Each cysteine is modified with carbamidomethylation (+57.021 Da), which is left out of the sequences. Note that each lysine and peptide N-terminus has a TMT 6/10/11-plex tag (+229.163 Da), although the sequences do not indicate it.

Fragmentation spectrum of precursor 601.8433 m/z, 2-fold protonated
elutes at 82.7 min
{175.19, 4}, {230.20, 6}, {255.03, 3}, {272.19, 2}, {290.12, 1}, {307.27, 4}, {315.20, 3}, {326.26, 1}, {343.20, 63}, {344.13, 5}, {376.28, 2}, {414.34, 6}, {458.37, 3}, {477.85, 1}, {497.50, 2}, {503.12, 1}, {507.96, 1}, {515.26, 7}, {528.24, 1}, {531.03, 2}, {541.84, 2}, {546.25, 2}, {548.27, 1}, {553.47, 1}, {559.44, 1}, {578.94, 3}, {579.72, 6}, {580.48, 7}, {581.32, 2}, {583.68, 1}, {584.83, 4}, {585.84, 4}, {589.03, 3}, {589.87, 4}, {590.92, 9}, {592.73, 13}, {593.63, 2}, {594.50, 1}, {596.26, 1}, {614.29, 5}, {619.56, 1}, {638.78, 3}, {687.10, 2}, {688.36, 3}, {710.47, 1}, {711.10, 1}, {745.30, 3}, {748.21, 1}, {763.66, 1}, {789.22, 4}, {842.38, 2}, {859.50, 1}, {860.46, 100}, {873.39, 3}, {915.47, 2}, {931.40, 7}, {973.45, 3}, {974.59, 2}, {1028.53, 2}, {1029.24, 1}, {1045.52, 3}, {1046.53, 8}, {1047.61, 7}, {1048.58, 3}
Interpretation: LATVMDAPR (99%)
Molecular formula: C49[13C]4H92N13[15N]O15S; Error: +2.4 ppm; Bond coverage: 7 of 8; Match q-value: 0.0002; Taxon: Paratrimastix pyriformis; Residues whose order the peaks leave open: D6-A7
Peak assignments:
- 175.19: y1
- 315.20: a1
- 343.20: y3 or b1
- 414.34: b2
- 458.37: y4
- 515.26: b3
- 592.73: parent-H2O 2+
- 614.29: b4
- 688.36: y6
- 745.30: b5
- 860.46: y8
- 931.40: b7

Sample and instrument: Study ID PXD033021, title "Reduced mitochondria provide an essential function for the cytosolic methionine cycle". Organism(s): Paratrimastix pyriformis. Experimental condition: material: cells; tmt channels: differential centrifugation subcellular fractions (LOPIT). Cleavage enzyme: trypsin. Acquisition details: instrument Orbitrap Fusion, fragmentation CID. Expect fragment mass errors of up to 0.5 m/z.